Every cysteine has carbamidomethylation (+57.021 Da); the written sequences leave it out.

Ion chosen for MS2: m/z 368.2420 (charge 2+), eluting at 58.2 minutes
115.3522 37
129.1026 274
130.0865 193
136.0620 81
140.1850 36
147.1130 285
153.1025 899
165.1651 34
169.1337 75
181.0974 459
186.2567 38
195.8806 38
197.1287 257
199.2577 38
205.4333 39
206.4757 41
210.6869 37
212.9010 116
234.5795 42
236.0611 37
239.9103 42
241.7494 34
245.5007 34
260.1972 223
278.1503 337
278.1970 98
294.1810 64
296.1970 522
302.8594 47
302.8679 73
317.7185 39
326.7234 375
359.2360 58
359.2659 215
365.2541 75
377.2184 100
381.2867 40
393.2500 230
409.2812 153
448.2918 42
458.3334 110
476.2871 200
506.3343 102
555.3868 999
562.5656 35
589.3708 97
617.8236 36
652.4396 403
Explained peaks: 147.1130 y1, 260.1972 y2, 359.2659 y3, 458.3334 y4, 555.3868 y5, 278.1970 y5^2+, 652.4396 y6, 326.7234 y6^2+, 181.0974 b2, 278.1503 b3, 377.2184 b4, 476.2871 b5, 589.3708 b6, 129.1026 y1-H2O, 130.0865 y1-NH3, 153.1025 a2, 448.2918 a5, 359.2360 precursor-H2O^2+, 169.1337 internal-PV-CO, 197.1287 internal-PV, 294.1810 internal-PPV, 296.1970 internal-PVV, 393.2500 internal-PPVV, 409.2812 internal-PVVI, 506.3343 internal-PPVVI
Sequences that fit:
  T(-18.01)PPVVIK - 90%
Formula: C36H62N8O8
Error: +0.5 ppm
Explained intensity: 86%
Protein match: Synapse-associated protein 1 (SYAP1, Q96A49)
Location: 248-254

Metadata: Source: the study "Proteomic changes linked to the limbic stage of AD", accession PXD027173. This one is from Homo sapiens. Recorded for this sample: material: brain tissue, entorhinal cortex; clinical group: Alzheimer's disease (Braak stage III-IV); extract: Fe(III)-IMAC phosphopeptide enrichment. The digest was prepared with trypsin. Instrument used: Q Exactive HF. Fragmentation used: HCD.